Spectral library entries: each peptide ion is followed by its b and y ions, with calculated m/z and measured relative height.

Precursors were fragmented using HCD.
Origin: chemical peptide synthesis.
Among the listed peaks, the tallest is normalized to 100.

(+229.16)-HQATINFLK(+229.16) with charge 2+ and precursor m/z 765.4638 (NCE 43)
334.190 3 b4^2
367.229 100 b1
376.276 76 y1
447.753 3 b6^2
489.360 39 y2
495.288 76 b2
566.325 44 b3
636.428 24 y3
667.372 38 b4
750.471 29 y4
780.457 12 b5
863.555 12 y5
894.500 23 b6
964.603 10 y6
1035.640 10 y7
1041.568 8 b7
1154.652 2 b8
1163.699 6 y8

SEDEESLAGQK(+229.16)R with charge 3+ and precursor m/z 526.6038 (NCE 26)
217.082 25 b2
332.109 9 b3
359.232 4 y4^2
394.751 8 y5^2
451.293 3 y6^2
461.151 2 b4
494.809 23 y7^2
559.330 26 y8^2
623.851 20 y9^2
681.365 100 y10^2
745.886 2 y11^2

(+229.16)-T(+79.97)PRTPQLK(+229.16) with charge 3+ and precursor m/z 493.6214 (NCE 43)
245.184 2 y2^2
309.213 1 y3^2
332.673 15 b3^2
357.739 17 y4^2
376.276 89 y1
383.197 5 b4^2
408.263 3 y5^2
411.184 37 b1
486.314 5 y6^2
489.360 66 y2
534.840 100 y7^2
617.418 20 y3
714.471 50 y4
815.519 14 y5

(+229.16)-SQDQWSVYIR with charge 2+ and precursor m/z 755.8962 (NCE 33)
175.119 70 y1
288.203 8 y2
317.202 24 b1
445.261 14 b2
451.266 11 y3
550.335 6 y4
560.288 100 b3
637.367 12 y5
688.346 25 b4
823.446 9 y6
874.426 12 b5
951.505 61 y7
961.458 20 b6
1060.526 23 b7
1066.532 9 y8
1194.590 8 y9
1223.589 18 b8
1336.673 10 b9